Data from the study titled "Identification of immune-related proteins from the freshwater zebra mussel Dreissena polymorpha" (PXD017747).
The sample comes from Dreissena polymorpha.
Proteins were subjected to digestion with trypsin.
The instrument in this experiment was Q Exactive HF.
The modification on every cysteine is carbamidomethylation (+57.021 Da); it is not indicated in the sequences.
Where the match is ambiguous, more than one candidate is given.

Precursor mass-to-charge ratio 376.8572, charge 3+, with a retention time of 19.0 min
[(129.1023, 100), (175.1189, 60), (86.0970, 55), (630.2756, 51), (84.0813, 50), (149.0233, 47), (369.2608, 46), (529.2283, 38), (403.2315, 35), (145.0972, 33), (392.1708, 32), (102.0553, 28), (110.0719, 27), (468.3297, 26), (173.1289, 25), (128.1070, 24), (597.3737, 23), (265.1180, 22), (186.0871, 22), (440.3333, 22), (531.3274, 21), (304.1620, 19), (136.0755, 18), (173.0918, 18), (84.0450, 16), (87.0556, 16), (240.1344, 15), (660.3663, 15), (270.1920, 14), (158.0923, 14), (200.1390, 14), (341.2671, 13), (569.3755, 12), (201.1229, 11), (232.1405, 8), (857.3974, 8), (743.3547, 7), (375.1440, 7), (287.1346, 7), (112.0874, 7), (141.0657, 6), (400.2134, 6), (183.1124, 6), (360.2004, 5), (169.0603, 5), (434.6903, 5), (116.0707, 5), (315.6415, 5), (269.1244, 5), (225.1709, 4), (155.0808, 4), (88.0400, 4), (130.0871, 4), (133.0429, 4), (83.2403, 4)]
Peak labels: 175.1189 (y1 +R), 232.1405 (y2 +G), 392.1708 (y3 +C), 529.2283 (y4 +H), 265.1180 (y4 2+), 630.2756 (y5 +T), 315.6415 (y5 2+), 743.3547 (y6 +L), 857.3974 (y7 +N), 201.1229 (b2 +VT), 158.0923 (y1-NH3), 375.1440 (y3-NH3), 183.1124 (b2-H2O), 173.1289 (a2), 269.1244 (internal TAN-H2O), 287.1346 (internal TAN), 86.0970 (imm L/I), 87.0556 (imm N), 110.0719 (imm H), 112.0874 (imm R-NH3), 133.0429 (imm C(cam))
Sequences that fit: {"VTANLTHCGR": "99%"}
PTMs: only the fixed ones | Elemental formula: C45H77N17O15S | Monoisotopic mass: 1127.5506 Da | Precursor error: -0.7 ppm | Intensity explained: 38% | Cleavages seen: 8 of 9 | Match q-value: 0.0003 | Neutral mass: 1127.550 Da | Order not fixed by the main ion series: V1-T2